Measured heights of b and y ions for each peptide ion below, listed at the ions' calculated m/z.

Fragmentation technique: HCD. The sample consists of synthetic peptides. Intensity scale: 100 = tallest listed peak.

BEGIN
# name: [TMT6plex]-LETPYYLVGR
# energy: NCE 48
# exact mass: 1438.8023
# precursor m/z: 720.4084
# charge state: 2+
> 175.1190 93 (y1)
> 232.1404 35 (y2)
> 331.2088 22 (y3)
> 343.2543 69 (b1)
> 444.2929 46 (y4)
> 472.2969 98 (b2)
> 573.3445 100 (b3)
> 607.3562 11 (y5)
> 670.3973 5 (b4)
> 770.4196 4 (y6)
> 833.4606 43 (b5)
> 867.4723 16 (y7)
> 968.5200 18 (y8)
> 996.5240 10 (b6)
> 1097.5626 3 (y9)
END

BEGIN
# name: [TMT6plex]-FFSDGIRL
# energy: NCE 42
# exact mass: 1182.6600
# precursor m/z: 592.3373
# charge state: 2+
> 132.1019 4 (y1)
> 288.2030 7 (y2)
> 377.2386 34 (b1)
> 401.2871 2 (y3)
> 458.3085 100 (y4)
> 524.3070 19 (b2)
> 526.7900 6 (b7²⁺)
> 573.3355 2 (y5)
> 611.3391 13 (b3)
> 660.3675 4 (y6)
> 726.3660 70 (b4)
> 783.3875 62 (b5)
> 807.4359 11 (y7)
> 896.4716 11 (b6)
END

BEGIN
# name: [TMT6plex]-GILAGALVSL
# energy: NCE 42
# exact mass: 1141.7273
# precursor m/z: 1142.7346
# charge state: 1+
> 219.1339 2 (y2)
> 287.1917 89 (b1)
> 400.2757 100 (b2)
> 513.3598 55 (b3)
> 584.3969 34 (b4)
> 641.4184 56 (b5)
> 712.4555 28 (b6)
> 825.5396 5 (b7)
END

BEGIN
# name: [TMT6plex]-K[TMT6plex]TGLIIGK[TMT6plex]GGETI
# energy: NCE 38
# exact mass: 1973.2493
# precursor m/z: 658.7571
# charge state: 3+
> 132.1019 4 (y1)
> 233.1496 12 (y2)
> 294.2177 11 (b1²⁺)
> 344.7415 8 (b2²⁺)
> 373.2523 34 (b3²⁺)
> 429.7943 100 (b4²⁺)
> 486.3363 85 (b5²⁺)
> 502.3029 3 (y8²⁺)
> 542.8784 29 (b6²⁺)
> 571.3891 6 (b7²⁺)
> 587.4281 6 (b1)
> 615.3870 22 (y10²⁺)
> 688.4758 2 (b2)
> 745.4973 4 (b3)
> 750.0181 3 (b8²⁺)
> 778.5287 1 (b9²⁺)
> 807.0395 2 (b10²⁺)
> 833.4930 5 (y6)
> 858.5813 12 (b4)
> 871.5608 5 (b11²⁺)
> 890.5145 31 (y7)
> 971.6653 9 (b5)
> 1003.5985 19 (y8)
> 1084.7494 4 (b6)
> 1116.6826 7 (y9)
> 1141.7709 2 (b7)
> 1286.7881 2 (y11)
> 1387.8358 2 (y12)
END

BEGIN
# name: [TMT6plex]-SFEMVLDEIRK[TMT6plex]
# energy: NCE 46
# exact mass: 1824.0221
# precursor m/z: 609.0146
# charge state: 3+
> 266.6920 5 (y2²⁺)
> 317.2022 27 (b1)
> 323.2341 34 (y3²⁺)
> 376.2757 50 (y1)
> 387.7554 27 (y4²⁺)
> 445.2689 1 (y5²⁺)
> 464.2707 23 (b2)
> 501.8109 2 (y6²⁺)
> 532.3768 2 (y2)
> 551.3451 3 (y7²⁺)
> 593.3132 100 (b3)
> 616.8654 5 (y8²⁺)
> 645.4609 8 (y3)
> 681.3867 2 (y9²⁺)
> 724.3537 73 (b4)
> 754.9208 4 (y10²⁺)
> 774.5035 10 (y4)
> 823.4221 30 (b5)
> 889.5305 4 (y5)
> 936.5062 5 (b6)
> 1002.6145 7 (y6)
> 1051.5332 18 (b7)
> 1101.6830 6 (y7)
> 1180.5757 5 (b8)
> 1232.7234 5 (y8)
> 1361.7660 3 (y9)
> 1508.8345 1 (y10)
END

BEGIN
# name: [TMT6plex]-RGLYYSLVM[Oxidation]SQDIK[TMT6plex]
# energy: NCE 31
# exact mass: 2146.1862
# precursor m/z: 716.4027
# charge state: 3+
> 376.2757 100 (y1)
> 485.2714 20 (b6²⁺)
> 489.3598 80 (y2)
> 541.8134 80 (b7²⁺)
> 591.3477 100 (b8²⁺)
> 604.3867 80 (y3)
> 664.8654 60 (b9²⁺)
> 708.3813 20 (b10²⁺)
> 732.4453 40 (y4)
> 819.4774 100 (y5)
> 829.9241 40 (b12²⁺)
> 966.5128 40 (y6)
> 969.5355 20 (b6)
> 1082.6196 40 (b7)
> 1181.6880 40 (b8)
END

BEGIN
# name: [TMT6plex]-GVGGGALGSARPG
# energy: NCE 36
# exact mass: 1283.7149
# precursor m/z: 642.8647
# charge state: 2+
> 173.0921 71 (y2)
> 287.1917 39 (b1)
> 329.1932 6 (y3)
> 386.2601 31 (b2)
> 400.2303 8 (y4)
> 443.2816 9 (b3)
> 487.2623 3 (y5)
> 500.3030 6 (b4)
> 544.2838 8 (y6)
> 556.8223 100 (b11²⁺)
> 557.3245 64 (b5)
> 605.3487 6 (b12²⁺)
> 628.3616 46 (b6)
> 657.3679 5 (y7)
> 728.4050 2 (y8)
> 741.4457 17 (b7)
> 785.4265 3 (y9)
> 798.4671 11 (b8)
> 842.4479 5 (y10)
> 885.4991 9 (b9)
> 899.4694 22 (y11)
> 956.5363 7 (b10)
> 998.5378 8 (y12)
END

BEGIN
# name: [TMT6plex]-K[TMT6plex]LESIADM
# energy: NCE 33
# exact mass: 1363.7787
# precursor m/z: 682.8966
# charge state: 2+
> 150.0583 7 (y1)
> 265.0853 8 (y2)
> 336.1224 2 (y3)
> 458.7970 42 (b4²⁺)
> 515.3391 44 (b5²⁺)
> 550.8576 40 (b6²⁺)
> 587.4281 4 (b1)
> 608.3711 100 (b7²⁺)
> 829.5547 2 (b3)
> 916.5868 2 (b4)
> 1029.6709 2 (b5)
> 1100.7080 1 (b6)
END

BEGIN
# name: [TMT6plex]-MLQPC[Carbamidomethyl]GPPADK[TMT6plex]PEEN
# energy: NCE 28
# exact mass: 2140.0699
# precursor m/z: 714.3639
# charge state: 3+
> 262.1034 5 (y2)
> 361.2107 4 (b1)
> 474.2948 12 (b2)
> 488.1987 41 (y4)
> 564.7903 5 (y8²⁺)
> 602.3533 100 (b3)
> 613.3167 98 (y9²⁺)
> 641.8275 19 (y10²⁺)
> 770.3692 28 (y12²⁺)
> 827.4465 87 (b11²⁺)
> 845.4566 13 (y5)
> 859.4368 23 (b5)
> 916.4582 71 (b6)
> 940.4941 4 (b13²⁺)
> 960.4836 17 (y6)
> 1031.5206 8 (y7)
> 1128.5735 38 (y8)
> 1225.6262 15 (y9)
> 1282.6477 11 (y10)
> 1296.6278 5 (b10)
END